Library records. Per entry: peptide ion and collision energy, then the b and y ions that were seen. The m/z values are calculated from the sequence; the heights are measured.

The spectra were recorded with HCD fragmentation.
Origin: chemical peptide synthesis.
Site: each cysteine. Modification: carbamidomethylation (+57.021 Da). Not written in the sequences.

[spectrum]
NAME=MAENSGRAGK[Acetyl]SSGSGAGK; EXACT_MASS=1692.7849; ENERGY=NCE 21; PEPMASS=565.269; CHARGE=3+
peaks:
746.361 = 999 = y16++ | 681.840 = 559 = y15++ | 781.880 = 549 = y17++ | 203.085 = 290 = b2+ | 581.302 = 290 = y13++ |
624.818 = 240 = y14++ | 522.748 = 140 = b10++ | 650.310 = 140 = y8+ | 332.127 = 120 = b3+ | 566.264 = 90 = b11++ |
563.278 = 70 = y7+ | 476.246 = 60 = y6+ | 446.170 = 40 = b4+ | 533.202 = 40 = b5+ | 609.780 = 40 = b12++ |
325.659 = 10 = y8++ | 437.695 = 10 = b9++ | 820.416 = 10 = y9+

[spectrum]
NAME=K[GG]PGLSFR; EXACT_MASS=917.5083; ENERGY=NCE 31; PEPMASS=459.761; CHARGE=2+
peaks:
676.378 = 999 = y6+ | 579.325 = 330 = y5+ | 338.692 = 130 = y6++ | 409.219 = 90 = y3+ | 175.119 = 80 = y1+ |
340.198 = 60 = b2+ | 522.303 = 50 = y4+ | 322.187 = 30 = y2+ | 397.219 = 20 = b3+ | 510.303 = 20 = b4+

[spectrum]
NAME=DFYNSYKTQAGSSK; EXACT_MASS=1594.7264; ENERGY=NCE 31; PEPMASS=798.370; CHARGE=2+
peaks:
667.323 = 999 = y12++ | 678.342 = 698 = y7+ | 263.103 = 687 = b2+ | 1056.532 = 623 = y10+ | 1170.575 = 612 = y11+ |
806.437 = 548 = y8+ | 740.857 = 462 = y13++ | 969.500 = 451 = y9+ | 378.198 = 365 = y4+ | 585.791 = 365 = y11++ |
234.145 = 344 = y2+ | 449.235 = 333 = y5+ | 426.166 = 269 = b3+ | 577.294 = 226 = y6+ | 1333.638 = 215 = y12+ |
147.113 = 172 = y1+ | 627.241 = 172 = b5+ | 321.177 = 150 = y3+ | 540.209 = 97 = b4+ | 528.770 = 86 = y10++ |
1019.447 = 86 = b8+ | 1147.505 = 43 = b9+ | 1218.543 = 43 = b10+ | 574.256 = 32 = b9++ | 485.254 = 21 = y9++

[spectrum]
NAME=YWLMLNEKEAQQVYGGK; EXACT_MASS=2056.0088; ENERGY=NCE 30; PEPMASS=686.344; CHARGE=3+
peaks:
350.150 = 999 = b2+ | 424.219 = 659 = y4+ | 850.442 = 629 = y8+ | 261.156 = 599 = y3+ | 732.378 = 519 = y13++ |
854.440 = 500 = y15++ | 797.898 = 480 = y14++ | 979.484 = 470 = y9+ | 651.346 = 390 = y6+ | 463.234 = 290 = b3+ |
523.287 = 260 = y5+ | 779.405 = 240 = y7+ | 147.113 = 200 = y1+ | 675.836 = 190 = y12++ | 204.134 = 160 = y2+ |
947.480 = 160 = y16++ | 1350.665 = 110 = y12+ | 1463.749 = 70 = y13+ | 594.274 = 60 = b4+

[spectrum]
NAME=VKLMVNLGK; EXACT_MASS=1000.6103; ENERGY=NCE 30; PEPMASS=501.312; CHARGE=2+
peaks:
774.454 = 999 = y7+ | 451.778 = 380 = y8++ | 661.370 = 330 = y6+ | 228.171 = 210 = b2+ | 530.330 = 140 = y5+ |
431.261 = 110 = y4+ | 341.255 = 90 = b3+ | 204.134 = 60 = y2+ | 317.218 = 60 = y3+ | 902.549 = 50 = y8+ |
147.113 = 40 = y1+

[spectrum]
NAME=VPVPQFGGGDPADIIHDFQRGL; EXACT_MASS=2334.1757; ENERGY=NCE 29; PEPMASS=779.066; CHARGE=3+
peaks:
1020.500 = 999 = y19++ | 691.365 = 896 = y12++ | 197.128 = 705 = b2+ | 872.437 = 558 = y7+ | 907.945 = 500 = y17++ |
735.378 = 441 = y6+ | 954.468 = 397 = b10+ | 834.410 = 382 = y16++ | 985.521 = 323 = y8+ | 296.197 = 294 = b3+ |
436.722 = 294 = y7++ | 132.102 = 279 = y1+ | 620.352 = 250 = y5+ | 1237.585 = 162 = b13+ | 493.264 = 147 = y8++ |
549.806 = 147 = y9++ | 971.974 = 147 = y18++ | 1381.722 = 132 = y12+ | 521.308 = 118 = b5+ | 1070.035 = 118 = y20++

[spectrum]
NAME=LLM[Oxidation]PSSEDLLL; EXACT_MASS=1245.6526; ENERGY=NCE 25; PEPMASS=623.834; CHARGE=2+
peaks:
1002.481 = 999 = b9+ | 889.397 = 639 = b8+ | 245.186 = 350 = y2+ | 132.102 = 240 = y1+ | 374.211 = 180 = b3+ |
1115.565 = 180 = b10+ | 873.456 = 90 = y8+ | 227.175 = 60 = b2+ | 558.296 = 50 = b5+

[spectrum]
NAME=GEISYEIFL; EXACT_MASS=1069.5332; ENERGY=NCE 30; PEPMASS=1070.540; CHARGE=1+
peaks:
300.155 = 999 = b3+ | 679.293 = 290 = b6+ | 387.187 = 220 = b4+ | 792.377 = 200 = b7+ | 279.170 = 170 = y2+ |
187.071 = 150 = b2+ | 550.251 = 150 = b5+